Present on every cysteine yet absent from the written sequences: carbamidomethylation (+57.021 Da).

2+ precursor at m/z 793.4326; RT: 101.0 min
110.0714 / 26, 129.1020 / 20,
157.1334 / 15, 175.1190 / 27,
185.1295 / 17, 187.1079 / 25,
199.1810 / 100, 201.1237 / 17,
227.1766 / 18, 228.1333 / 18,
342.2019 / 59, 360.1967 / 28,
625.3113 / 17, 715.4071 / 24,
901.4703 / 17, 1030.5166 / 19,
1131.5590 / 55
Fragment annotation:
| m/z | ion |
|---|---|
| 175.12 | y1 |
| 360.20 | y4 |
| 715.41 | y7 |
| 901.47 | y9 |
| 1030.52 | y10 |
| 1131.56 | y11 |
| 227.18 | b2 |
| 342.20 | b3 |
| 199.18 | a2 |
Interpretation: LLDLTEADLLEGGAR, good, 90%
Molecular formula: C68H116N18O25 | Calculated monoisotopic mass: 1584.8359 Da | Mass error: +9.3 ppm | Explained intensity: 69% | Bond coverage: 8 of 14 | Residues whose order the peaks leave open: A7-D8, L9-E11, G12-A14

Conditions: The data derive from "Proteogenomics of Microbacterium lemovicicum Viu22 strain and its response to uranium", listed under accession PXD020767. Species of origin: Microbacterium sp. LEw-1055. Recorded for this sample: strain: Viu22. The digesting enzyme was trypsin. Instrument | Q Exactive HF.